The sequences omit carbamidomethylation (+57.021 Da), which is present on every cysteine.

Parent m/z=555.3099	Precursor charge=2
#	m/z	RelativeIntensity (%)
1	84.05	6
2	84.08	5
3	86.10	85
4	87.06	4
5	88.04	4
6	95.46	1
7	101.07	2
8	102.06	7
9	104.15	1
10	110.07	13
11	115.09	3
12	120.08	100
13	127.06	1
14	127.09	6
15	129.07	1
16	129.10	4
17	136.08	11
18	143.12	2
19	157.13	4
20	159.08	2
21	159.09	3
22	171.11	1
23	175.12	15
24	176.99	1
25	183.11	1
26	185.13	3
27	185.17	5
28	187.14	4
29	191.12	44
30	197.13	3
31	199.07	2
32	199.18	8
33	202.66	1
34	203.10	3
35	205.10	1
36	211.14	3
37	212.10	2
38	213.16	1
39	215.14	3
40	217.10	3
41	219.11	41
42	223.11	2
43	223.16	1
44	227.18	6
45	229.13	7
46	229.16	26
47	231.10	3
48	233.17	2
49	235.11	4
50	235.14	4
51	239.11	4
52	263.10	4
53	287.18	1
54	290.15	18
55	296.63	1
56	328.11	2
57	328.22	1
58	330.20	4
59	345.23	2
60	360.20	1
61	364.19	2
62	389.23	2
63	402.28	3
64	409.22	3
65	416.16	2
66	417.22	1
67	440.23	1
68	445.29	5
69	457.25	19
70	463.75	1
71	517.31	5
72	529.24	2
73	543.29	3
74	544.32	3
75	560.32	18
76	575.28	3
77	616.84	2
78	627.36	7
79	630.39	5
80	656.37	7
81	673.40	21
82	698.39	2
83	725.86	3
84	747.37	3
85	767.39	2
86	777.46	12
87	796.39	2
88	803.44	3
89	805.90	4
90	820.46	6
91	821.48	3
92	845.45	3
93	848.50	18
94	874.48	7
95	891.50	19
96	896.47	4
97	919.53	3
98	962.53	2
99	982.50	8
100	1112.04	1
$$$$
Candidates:
- FAAFIDK[+43.0058]VR	strong
Formula: C52H80N14O13
Error: +2.1 ppm
Cleavages seen: 7 of 8
Observed mass: 1108.605 Da
Residues the ladder does not order: K7-V8
Peak labels:
86.10: L/I immonium
88.04: D immonium
120.08: F immonium
175.12: y1
191.12: a2
219.11: b2
290.15: b3
445.29: y3
543.29: y4-NH3
560.32: y4
656.37: y5-NH3
673.40: y5
803.44: y6-NH3
820.46: y6
874.48: y7-NH3
891.50: y7
962.53: y8

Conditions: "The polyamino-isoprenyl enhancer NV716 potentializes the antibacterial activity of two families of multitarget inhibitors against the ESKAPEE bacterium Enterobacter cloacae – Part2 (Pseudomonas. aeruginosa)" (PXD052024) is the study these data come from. The sample was obtained from Pseudomonas aeruginosa BWHPSA046. Recorded for this sample: strain: PAO1; material: total cell lysate; extract: streptavidin enrichment of desthiobiotin-clicked proteins. The proteins were cleaved with trypsin. The experiment used Q Exactive Plus as its mass spectrometer. Multiply charged fragments may be listed at their singly charged m/z, since the data were charge-deconvoluted.